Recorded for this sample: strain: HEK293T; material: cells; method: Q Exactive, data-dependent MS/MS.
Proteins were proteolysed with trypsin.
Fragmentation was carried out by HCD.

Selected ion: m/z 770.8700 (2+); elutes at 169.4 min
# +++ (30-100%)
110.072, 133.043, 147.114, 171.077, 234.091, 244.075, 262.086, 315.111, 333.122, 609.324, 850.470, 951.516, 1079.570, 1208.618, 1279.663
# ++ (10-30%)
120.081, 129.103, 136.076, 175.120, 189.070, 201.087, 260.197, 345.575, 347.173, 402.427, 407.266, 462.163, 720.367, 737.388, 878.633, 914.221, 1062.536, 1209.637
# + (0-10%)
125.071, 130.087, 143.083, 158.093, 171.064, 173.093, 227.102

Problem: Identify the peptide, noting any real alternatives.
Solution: C(+57.02)TAEQTLQSDFLK, probability 0.99

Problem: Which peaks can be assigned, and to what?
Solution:
* 120.08 = immonium F
* 129.10 = y1-H2O
* 130.09 = y1-NH3
* 133.04 = a1
* 147.11 = y1
* 173.09 = internal TA
* 201.09 = internal AE
* 234.09 = a2
* 244.08 = b2-H2O
* 260.20 = y2
* 262.09 = b2
* 315.11 = b3-H2O
* 333.12 = b3
* 407.27 = y3
* 462.16 = b4
* 609.32 = y5
* 720.37 = y6-NH3
* 737.39 = y6
* 850.47 = y7
* 951.52 = y8
* 1062.54 = y9-NH3
* 1079.57 = y9
* 1208.62 = y10
* 1279.66 = y11

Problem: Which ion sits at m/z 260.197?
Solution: The peak at m/z 260.197 belongs to y2, i.e. the last 2 residues (LK), charge 1+.

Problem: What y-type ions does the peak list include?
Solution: y1, y2, y3, y5, y6, y7, y8, y9, y10 and y11.

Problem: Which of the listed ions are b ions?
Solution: b2, b3 and b4.

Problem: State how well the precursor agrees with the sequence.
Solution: We calculate m/z 770.8692, so the error is +1.0 ppm.